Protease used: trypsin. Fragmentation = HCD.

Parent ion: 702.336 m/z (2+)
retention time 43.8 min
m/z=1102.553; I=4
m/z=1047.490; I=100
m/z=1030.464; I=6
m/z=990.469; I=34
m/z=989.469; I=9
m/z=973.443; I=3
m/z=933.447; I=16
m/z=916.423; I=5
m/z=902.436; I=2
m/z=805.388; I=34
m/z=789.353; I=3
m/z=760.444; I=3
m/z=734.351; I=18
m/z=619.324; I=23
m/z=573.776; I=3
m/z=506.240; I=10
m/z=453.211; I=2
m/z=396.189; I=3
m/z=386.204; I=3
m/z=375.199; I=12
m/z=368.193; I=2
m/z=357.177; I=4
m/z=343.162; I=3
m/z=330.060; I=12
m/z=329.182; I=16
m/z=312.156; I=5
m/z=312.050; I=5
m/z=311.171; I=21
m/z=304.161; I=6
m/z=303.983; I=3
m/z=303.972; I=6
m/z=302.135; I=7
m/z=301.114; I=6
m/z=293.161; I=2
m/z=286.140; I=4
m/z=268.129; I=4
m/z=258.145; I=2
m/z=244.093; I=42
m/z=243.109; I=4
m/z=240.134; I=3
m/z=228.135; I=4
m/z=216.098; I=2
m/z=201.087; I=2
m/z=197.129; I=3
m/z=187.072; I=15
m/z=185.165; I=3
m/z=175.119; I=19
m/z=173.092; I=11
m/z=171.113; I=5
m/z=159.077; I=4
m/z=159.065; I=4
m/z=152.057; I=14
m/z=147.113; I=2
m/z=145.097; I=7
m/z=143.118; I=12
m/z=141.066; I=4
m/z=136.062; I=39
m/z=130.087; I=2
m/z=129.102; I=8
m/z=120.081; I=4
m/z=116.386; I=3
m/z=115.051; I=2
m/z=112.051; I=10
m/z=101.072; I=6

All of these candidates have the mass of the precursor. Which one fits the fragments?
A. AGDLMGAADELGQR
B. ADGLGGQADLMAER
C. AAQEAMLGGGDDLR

ADGLGGQADLMAER, choice B. Ion types: b and y; matched: 4 for A, 13 for B and 2 for C.

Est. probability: 99%
Assignments: {"1047.490": "y10", "244.093": "b3", "990.469": "y9", "805.388": "y7", "619.324": "y5", "175.119": "y1", "734.351": "y6", "329.182": "a4", "933.447": "y8", "187.072": "b2", "143.118": "GL-CO internal", "375.199": "y3", "173.092": "AE-CO internal", "506.240": "y4", "1030.464": "y10-NH3", "101.072": "Q immonium", "304.161": "y2", "171.113": "GL internal", "916.423": "y8-NH3", "357.177": "b4", "243.109": "GGQ internal", "228.135": "GLG internal", "286.140": "DGL internal", "159.077": "a2", "343.162": "DGLG internal", "973.443": "y9-NH3", "396.189": "b5-H2O", "216.098": "a3", "201.087": "AE internal", "115.051": "GG internal", "453.211": "b6-H2O"}